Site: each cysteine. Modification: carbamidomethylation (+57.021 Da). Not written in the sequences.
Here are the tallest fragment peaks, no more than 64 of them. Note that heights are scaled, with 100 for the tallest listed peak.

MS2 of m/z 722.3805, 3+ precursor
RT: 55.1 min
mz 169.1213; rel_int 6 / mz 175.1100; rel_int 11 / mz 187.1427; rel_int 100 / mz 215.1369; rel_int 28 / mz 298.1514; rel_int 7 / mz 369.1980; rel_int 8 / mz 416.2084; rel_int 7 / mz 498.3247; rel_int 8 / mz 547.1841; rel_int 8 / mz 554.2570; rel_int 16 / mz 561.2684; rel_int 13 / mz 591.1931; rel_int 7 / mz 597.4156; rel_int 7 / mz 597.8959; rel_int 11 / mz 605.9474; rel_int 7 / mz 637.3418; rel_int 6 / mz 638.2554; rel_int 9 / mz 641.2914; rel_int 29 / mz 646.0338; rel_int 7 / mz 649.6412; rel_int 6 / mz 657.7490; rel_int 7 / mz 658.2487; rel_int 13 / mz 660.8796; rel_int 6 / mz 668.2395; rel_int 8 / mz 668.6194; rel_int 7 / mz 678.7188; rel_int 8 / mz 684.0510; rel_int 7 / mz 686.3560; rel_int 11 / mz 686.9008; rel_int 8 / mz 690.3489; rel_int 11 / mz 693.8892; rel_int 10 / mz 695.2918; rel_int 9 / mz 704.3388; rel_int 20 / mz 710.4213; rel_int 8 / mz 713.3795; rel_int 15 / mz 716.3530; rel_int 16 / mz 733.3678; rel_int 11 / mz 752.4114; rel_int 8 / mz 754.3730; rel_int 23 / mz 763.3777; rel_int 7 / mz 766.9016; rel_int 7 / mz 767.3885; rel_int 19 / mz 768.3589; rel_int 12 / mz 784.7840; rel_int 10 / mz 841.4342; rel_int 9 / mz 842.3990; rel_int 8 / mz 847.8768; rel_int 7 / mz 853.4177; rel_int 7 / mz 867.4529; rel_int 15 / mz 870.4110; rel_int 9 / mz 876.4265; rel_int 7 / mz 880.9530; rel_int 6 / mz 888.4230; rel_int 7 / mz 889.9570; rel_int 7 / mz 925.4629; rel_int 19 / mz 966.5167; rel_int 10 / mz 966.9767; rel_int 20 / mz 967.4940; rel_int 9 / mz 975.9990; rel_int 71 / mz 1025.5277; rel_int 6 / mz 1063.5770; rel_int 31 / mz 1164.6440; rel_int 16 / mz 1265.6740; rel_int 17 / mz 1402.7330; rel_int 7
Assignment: TITAFQTHTTPVLLSYSER 0.99
Formula: C97H153N25O31 | Error: +1.5 ppm | Cleavages seen: 10 of 18 | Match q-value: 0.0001 | Protein match: Proteasome 26S regulatory subunit (TGME49_313410, S8ERE3) | Neutral mass: 2164.120 Da | Residues the ladder does not order: T1-I2, T3-A4, F5-T7, Y16-R19
Peaks accounted for: y4 at 554.2570 | y5 at 641.2914 | y6 at 754.3730 | y7 at 867.4529 | y8 at 966.5167 | y9 at 1063.5770 | y11 at 1265.6740 | y12 at 1402.7330 | y15 2+ at 889.9570 | y17 2+ at 975.9990 | b2 at 215.1369 | y15-H2O 2+ at 880.9530 | y17-NH3 2+ at 967.4940 | a2 at 187.1427

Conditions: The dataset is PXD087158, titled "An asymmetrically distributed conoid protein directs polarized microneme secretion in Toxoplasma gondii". Species sampled: Toxoplasma gondii ME49. Sample details: extract: streptavidin enrichment of biotinylated proteins, in-gel tryptic digest. Enzymatic digestion was performed using trypsin.